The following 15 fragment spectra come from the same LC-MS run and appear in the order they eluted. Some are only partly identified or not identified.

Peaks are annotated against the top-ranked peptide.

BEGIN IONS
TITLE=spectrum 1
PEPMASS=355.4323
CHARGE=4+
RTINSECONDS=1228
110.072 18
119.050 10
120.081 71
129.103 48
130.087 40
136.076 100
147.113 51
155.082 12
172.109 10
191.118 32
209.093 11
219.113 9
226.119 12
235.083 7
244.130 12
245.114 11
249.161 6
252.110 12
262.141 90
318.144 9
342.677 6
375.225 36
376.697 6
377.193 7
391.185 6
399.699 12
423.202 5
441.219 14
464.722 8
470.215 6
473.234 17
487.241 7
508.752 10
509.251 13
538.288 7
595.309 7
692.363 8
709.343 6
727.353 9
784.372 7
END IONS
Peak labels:
mz,ion
120.08,imm(F)
129.10,y1-H2O
130.09,y1-NH3
136.08,imm(Y)
147.11,y1
244.13,y2-H2O
245.11,y2-NH3
262.14,y2
375.23,y3
464.72,y7²⁺
538.29,y4
Candidate sequences:
1. KM[+15.9949]TINEFYLDK isolated at M+1	99%
Measured neutral mass: 1417.700 Da (M+1 peak)
Residues the ladder does not order: K1-I4, N5-F7

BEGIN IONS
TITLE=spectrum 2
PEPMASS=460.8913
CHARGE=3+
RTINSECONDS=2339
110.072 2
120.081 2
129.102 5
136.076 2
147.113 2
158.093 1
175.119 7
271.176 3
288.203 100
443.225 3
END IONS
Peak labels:
mz,ion
110.07,imm(H)
120.08,imm(F)
129.10,y1-H2O
136.08,imm(Y)
147.11,y1
Candidate sequences:
1. DKFAQDEHYVK isolated at M+1	55%
Measured neutral mass: 1379.652 Da (M+1 peak)

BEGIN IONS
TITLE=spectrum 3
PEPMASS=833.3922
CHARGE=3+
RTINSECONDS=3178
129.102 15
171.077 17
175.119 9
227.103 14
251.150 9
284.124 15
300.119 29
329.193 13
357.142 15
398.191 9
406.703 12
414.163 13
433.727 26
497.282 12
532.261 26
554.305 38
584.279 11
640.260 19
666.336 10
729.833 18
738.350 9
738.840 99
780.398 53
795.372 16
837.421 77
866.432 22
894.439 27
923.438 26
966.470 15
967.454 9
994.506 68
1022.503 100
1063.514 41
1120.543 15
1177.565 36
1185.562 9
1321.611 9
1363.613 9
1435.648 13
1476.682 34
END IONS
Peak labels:
mz,ion
175.12,y1
284.12,int. PGE
300.12,int. P[+15.9949]GE
329.19,y3
497.28,y5
554.31,y6
584.28,b6
729.83,y16-H2O²⁺
738.35,b8
738.84,y16²⁺
923.44,b10
994.51,a11
1022.50,b11
1185.56,y25²⁺
1476.68,y16
Candidate sequences:
1. GAP[+15.9949]GERGPQGVPGESGPEGPDGPAGPR	30%
Measured neutral mass: 2497.155 Da

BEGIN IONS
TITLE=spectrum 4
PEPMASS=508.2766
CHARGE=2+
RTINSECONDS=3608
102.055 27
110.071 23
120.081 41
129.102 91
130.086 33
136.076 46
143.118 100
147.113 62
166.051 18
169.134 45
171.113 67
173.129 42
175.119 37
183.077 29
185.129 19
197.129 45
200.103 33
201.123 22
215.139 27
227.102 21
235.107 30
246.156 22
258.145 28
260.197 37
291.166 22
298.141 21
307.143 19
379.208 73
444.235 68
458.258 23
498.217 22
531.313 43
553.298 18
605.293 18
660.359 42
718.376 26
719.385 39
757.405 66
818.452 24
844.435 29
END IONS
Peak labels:
mz,ion
102.06,imm(E)
129.10,y1-H2O
130.09,y1-NH3
143.12,a2
147.11,y1
171.11,b2
258.15,b3
260.20,y2
298.14,int. PEA
379.21,y7²⁺
498.22,int. PEAAE
531.31,y5
660.36,y6
757.41,y7
844.44,y8
Candidate sequences:
1. GLSPEAAELK isolated at M+1	99%
Measured neutral mass: 1014.539 Da (M+1 peak)
Residues the ladder does not order: G1-L2, A6-E8

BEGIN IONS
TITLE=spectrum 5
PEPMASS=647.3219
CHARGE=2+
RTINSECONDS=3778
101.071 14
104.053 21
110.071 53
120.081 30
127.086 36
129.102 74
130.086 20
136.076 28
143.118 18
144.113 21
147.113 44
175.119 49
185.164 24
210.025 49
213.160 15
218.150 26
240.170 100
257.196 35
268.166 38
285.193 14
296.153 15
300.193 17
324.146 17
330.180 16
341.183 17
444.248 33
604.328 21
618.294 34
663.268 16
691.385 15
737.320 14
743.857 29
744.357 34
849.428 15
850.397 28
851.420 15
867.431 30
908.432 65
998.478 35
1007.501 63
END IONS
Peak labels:
mz,ion
110.07,imm(H)
120.08,imm(F)
129.10,y1-H2O
130.09,y1-NH3
147.11,y1
218.15,y2
296.15,a2
324.15,b2
444.25,y4
737.32,b5
850.40,b6
Candidate sequences:
1. HWEHFLPEAK	99%
Measured neutral mass: 1292.629 Da
Residues the ladder does not order: H1-W2, E3-F5, P7-E8

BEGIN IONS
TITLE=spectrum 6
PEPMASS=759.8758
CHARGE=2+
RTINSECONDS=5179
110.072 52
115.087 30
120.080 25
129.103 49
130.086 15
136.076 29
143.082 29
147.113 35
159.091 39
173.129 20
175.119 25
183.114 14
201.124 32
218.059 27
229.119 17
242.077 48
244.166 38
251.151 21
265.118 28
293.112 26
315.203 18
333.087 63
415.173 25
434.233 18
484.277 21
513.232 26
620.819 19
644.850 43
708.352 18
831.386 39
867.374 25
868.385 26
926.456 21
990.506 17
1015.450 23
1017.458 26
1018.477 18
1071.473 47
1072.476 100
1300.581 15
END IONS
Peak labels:
mz,ion
110.07,imm(H)
129.10,y1-H2O
130.09,y1-NH3
136.08,imm(Y)
147.11,y1
415.17,b3
620.82,y10²⁺
990.51,y8
Candidate sequences:
1. NYHLEEELETLK isolated at M+1	65%
Measured neutral mass: 1517.737 Da (M+1 peak)

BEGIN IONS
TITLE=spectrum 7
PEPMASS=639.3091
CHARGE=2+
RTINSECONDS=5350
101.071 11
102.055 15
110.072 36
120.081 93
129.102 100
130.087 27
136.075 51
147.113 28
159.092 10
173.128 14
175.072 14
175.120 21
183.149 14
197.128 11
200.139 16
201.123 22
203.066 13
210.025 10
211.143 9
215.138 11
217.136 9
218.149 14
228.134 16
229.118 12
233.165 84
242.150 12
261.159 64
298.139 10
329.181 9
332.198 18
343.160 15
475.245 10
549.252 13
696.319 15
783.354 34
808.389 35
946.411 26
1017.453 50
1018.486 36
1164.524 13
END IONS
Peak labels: none made
Candidate sequences: unknown
Measured neutral mass: 1276.604 Da

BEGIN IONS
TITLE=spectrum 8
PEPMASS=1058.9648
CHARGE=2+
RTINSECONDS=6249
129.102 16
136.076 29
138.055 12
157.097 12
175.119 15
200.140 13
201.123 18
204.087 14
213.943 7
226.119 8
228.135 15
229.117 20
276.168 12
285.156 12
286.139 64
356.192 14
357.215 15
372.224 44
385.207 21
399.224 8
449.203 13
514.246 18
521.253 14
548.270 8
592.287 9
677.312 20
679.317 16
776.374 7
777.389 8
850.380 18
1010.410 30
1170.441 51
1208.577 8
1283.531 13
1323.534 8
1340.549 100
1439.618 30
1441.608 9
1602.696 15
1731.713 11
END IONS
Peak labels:
mz,ion
129.10,int. GV-CO
136.08,imm(Y)
157.10,int. GV
175.12,y1
201.12,a2
229.12,b2
276.17,y2
286.14,b3
385.21,b4
399.22,int. LGVE
449.20,int. GVEY
514.25,b5
521.25,y4
592.29,y5
677.31,b6
679.32,y6
776.37,b7
850.38,y8
1010.41,y9
1170.44,y10
1283.53,y11
1323.53,y12-NH3
1340.55,y12
1439.62,y13
1602.70,y14
1731.71,y15
Candidate sequences:
1. DLGVEYVGLC[+57.0215]C[+57.0215]GNSANMTR isolated at M+1	99%
Measured neutral mass: 2115.915 Da (M+1 peak)
Residues the ladder does not order: D1-L2, G12-N13, N16-M17

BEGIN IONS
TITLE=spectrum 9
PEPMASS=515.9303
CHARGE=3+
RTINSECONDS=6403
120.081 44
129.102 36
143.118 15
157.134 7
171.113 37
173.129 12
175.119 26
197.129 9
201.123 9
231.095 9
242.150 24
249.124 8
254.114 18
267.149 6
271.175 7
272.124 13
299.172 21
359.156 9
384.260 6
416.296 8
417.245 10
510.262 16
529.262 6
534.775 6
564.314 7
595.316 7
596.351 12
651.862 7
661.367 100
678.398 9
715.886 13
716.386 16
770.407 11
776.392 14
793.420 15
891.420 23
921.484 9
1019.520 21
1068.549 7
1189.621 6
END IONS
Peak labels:
mz,ion
120.08,imm(F)
173.13,a2
175.12,y1
201.12,b2
271.18,y2-NH3
416.30,y3
534.78,y8²⁺
661.37,y5-NH3
678.40,y5
776.39,y6-NH3
793.42,y6
921.48,y7
1068.55,y8
Candidate sequences:
1. VTEFFQDFDKLR isolated at M+1	99%
Measured neutral mass: 1544.769 Da (M+1 peak)
Residues the ladder does not order: V1-T2, E3-F4, F8-D9, K10-L11

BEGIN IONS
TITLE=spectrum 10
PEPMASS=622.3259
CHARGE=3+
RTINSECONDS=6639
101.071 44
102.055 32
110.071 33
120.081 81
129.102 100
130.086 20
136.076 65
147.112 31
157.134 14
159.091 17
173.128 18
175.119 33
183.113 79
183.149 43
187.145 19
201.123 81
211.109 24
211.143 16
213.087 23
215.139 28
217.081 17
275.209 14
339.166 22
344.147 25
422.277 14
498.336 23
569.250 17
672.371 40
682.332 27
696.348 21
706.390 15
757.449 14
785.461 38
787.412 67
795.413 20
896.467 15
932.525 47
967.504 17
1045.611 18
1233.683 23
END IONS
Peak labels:
mz,ion
101.07,imm(Q)
102.06,a1
120.08,imm(F)
129.10,y1-H2O
130.09,y1-NH3
136.08,imm(Y)
147.11,y1
187.15,int. TL-CO
201.12,a2
211.11,b2-H2O
215.14,int. TL
217.08,int. SE
275.21,y2
339.17,b3-H2O
422.28,y3
672.37,y5
785.46,y6
932.53,y7
1045.61,y8
1233.68,y10
Candidate sequences:
1. EVQGSESTLFLSYFKK isolated at M+2	99%
Measured neutral mass: 1863.956 Da (M+2 peak)
Residues the ladder does not order: E1-E6, S7-T8, S12-Y13

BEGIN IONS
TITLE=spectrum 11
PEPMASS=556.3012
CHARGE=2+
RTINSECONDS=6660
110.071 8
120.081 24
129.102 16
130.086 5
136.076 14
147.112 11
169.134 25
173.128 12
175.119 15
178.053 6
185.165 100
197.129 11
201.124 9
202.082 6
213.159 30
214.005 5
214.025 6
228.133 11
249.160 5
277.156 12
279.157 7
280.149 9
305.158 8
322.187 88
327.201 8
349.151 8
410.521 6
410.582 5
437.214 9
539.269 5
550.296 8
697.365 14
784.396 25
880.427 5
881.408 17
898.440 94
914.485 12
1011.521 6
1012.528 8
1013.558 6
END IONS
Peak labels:
mz,ion
120.08,imm(F)
175.12,y1
185.17,a2
202.08,int. NS
213.16,b2
228.13,int. IN
305.16,y2-NH3
322.19,y2
327.20,b3
349.15,int. NSF
437.21,y3
550.30,y4
697.37,y5
784.40,y6
880.43,y7-H2O
881.41,y7-NH3
898.44,y7
1011.52,y8
1012.53,y8 13C
Candidate sequences:
1. VINSFLDFR isolated at M+1	99%
Measured neutral mass: 1110.588 Da (M+1 peak)
Residues the ladder does not order: none

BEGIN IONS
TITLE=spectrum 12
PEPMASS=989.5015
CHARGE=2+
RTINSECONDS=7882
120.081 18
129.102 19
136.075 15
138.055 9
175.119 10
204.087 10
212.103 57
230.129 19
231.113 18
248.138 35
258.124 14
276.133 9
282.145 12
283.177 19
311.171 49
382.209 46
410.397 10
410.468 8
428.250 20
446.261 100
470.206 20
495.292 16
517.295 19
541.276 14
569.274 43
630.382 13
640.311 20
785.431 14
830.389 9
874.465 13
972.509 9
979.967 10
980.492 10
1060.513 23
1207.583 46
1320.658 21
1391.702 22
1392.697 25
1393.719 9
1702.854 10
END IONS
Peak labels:
mz,ion
120.08,imm(F)
129.10,y1-H2O
212.10,int. PN
248.14,a2
258.12,b2-H2O
276.13,b2
311.17,int. PNV
382.21,int. PNVA
428.25,y4-H2O
446.26,y4
470.21,b4-NH3
495.29,int. PNVAI
517.30,y5
569.27,b5-NH3
630.38,y6
640.31,b6-NH3
874.47,y8
980.49,precursor-NH3²⁺
1060.51,y10
1207.58,y11
1320.66,y12
1391.70,y13
1392.70,y13 13C
Candidate sequences:
1. QFPNVAIFGEEDLAPTTK isolated at M+1	85%
2. QFPN[+0.9840]VAIFGEEDLAPTTK	15%
Measured neutral mass: 1976.988 Da (M+1 peak)
Residues the ladder does not order: Q1-F2, P3-V5, G9-E10, E11-D12, P15-K18

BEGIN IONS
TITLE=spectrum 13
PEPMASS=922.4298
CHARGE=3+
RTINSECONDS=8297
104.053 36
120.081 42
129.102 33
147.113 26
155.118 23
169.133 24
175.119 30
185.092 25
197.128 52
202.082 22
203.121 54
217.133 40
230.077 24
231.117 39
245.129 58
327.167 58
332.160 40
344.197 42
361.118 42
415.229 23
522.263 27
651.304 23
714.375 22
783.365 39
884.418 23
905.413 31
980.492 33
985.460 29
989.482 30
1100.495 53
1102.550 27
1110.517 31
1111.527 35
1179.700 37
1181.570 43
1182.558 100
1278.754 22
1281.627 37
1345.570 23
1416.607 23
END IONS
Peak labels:
mz,ion
104.05,imm(M)
120.08,imm(F)
129.10,y1-H2O
147.11,y1
202.08,b2
332.16,y3-NH3
361.12,int. NMD
783.37,y7
884.42,y8
905.41,b9-NH3
985.46,y9
1100.50,y10
1345.57,y12
1416.61,y13
Candidate sequences:
1. NSGQTYTGIPVMVANMDTTGTFEMAK isolated at M+1	90%
Measured neutral mass: 2764.268 Da (M+1 peak)
Residues the ladder does not order: N1-S2, G3-V13, N15-M16, G20-A25

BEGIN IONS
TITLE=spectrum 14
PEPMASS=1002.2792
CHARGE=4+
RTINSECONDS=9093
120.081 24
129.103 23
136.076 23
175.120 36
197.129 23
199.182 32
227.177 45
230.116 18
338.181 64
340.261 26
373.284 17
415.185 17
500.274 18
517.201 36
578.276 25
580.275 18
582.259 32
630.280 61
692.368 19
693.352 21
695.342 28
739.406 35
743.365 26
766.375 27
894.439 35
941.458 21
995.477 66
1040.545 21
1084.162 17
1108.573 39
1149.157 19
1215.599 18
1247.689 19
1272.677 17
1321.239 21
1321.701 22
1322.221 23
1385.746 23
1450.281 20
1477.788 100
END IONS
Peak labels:
mz,ion
120.08,imm(F)
136.08,imm(Y)
175.12,y1
197.13,int. PV
199.18,a2
227.18,b2
230.12,int. TQ
338.18,y2
340.26,b3
582.26,y4
695.34,y5
766.38,y6
894.44,y7
995.48,y8
1108.57,y9
1149.16,b21²⁺
1247.69,b23-H2O²⁺
1321.24,b24²⁺
Candidate sequences:
1. LLLIAGEPLREPVVQHGPFVMNTEQQITQAIEDYR isolated at M+1	65%
2. LLLIAGEPLREPVVQHGPFVMN[+0.9840]TEQQITQAIEDYR	15%
Measured neutral mass: 4005.088 Da (M+1 peak)

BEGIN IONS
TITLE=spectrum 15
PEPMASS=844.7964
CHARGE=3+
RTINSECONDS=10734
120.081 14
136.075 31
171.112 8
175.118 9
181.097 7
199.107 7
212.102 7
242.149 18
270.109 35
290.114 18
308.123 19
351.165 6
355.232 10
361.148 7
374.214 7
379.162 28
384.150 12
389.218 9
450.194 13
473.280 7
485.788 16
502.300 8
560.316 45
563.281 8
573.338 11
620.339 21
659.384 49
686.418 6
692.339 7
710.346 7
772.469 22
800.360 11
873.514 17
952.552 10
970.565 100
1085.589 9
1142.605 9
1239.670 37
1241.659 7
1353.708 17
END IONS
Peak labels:
mz,ion
120.08,imm(F)
136.08,imm(Y)
171.11,int. PT-CO
175.12,y1
181.10,int. PT-H2O
199.11,int. PT
212.10,int. NP
242.15,int. LQ
270.11,int. PGN[+0.9840]
290.11,b3-H2O
308.12,b3
351.17,a4
355.23,int. LQL
361.15,b4-H2O
374.21,y3
379.16,b4
384.15,int. NPGN[+0.9840]
389.22,int. FLQ
473.28,y4
485.79,y9²⁺
502.30,int. FLQL
560.32,y5
563.28,b6
620.34,y12²⁺
659.38,y6
692.34,b7-H2O
710.35,b7
772.47,y7
873.51,y8
952.55,y9-H2O
970.57,y9
1085.59,y10
1142.61,y11
1239.67,y12
1353.71,y13
Candidate sequences:
1. GSYAIAFLQLINPGN[+0.9840]PTLVSVQAR isolated at M+2	90%
Measured neutral mass: 2531.367 Da (M+2 peak)
Residues the ladder does not order: G1-Y3, I5-A6, L8-I11, Q22-A23

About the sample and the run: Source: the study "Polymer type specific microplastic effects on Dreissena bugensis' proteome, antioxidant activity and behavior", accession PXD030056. Biological source: Dreissena rostriformis bugensis. Quagga mussels (Dreissena bugensis) were exposed for nine days to microplastic particles of polyamide, polyethylene terephthalate, polystyrene or polylactic acid, or to ground mussel shell as a natural particle control. Behaviour, antioxidant enzyme activity and the digestive gland proteome were compared between exposure groups. Sample details: material: digestive gland. The proteins had been digested by trypsin. The instrument in this experiment was Q Exactive HF-X.